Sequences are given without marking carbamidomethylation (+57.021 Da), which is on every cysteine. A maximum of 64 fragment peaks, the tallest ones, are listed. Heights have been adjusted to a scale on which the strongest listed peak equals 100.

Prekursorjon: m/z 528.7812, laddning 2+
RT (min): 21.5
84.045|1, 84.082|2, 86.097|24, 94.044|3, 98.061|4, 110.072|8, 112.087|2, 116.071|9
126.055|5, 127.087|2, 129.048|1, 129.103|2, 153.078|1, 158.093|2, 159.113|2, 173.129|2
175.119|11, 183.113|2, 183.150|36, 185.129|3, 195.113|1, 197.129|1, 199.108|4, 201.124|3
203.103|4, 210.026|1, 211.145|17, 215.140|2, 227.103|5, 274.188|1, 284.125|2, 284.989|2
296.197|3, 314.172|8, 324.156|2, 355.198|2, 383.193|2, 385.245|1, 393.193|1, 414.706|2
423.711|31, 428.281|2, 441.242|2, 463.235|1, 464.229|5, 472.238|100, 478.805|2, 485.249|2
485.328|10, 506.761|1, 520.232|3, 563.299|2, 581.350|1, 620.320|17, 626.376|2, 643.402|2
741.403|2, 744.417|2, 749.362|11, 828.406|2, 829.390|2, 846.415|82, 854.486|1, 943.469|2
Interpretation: LPPEGVAMSR
Chance of being right: 99%
PTMs: none; Elemental formula: C45H77N13O14S; Calculated mass: 1055.5434 Da; Error: +4.2 ppm; Intensity explained: 77%; Bond coverage: 8 of 9; Protein's organism: Candidatus Nitrospira; Order taken from the database: M8-S9
Peak labels:
| m/z | ion |
|---|---|
| 175.12 | y1+ +R |
| 393.19 | y3+ +MS |
| 464.23 | y4+ +A |
| 563.30 | y5+ +V |
| 620.32 | y6+ +G |
| 749.36 | y7+ +E |
| 846.42 | y8+ +P |
| 423.71 | y8++ |
| 943.47 | y9+ +P |
| 472.24 | y9++ |
| 211.15 | b2+ +LP |
| 158.09 | y1-NH3+ |
| 828.41 | y8-H2O+ |
| 829.39 | y8-NH3+ |
| 414.71 | y8-H2O++ |
| 463.24 | y9-H2O++ |
| 183.15 | a2+ |
| 195.11 | internal PP |
| 199.11 | internal PE-CO |
| 227.10 | internal PE |
| 284.13 | internal PEG |
| 324.16 | internal PPE |
| 383.19 | internal PEGV |
| 84.05 | Imm-E-H2O |
| 86.10 | Imm-L/I |
| 112.09 | Imm-R-NH3 |

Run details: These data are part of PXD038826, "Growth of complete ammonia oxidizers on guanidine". Derived from Candidatus Nitrospira inopinata. The peptides result from digestion with trypsin. Setup: Q Exactive HF, HCD.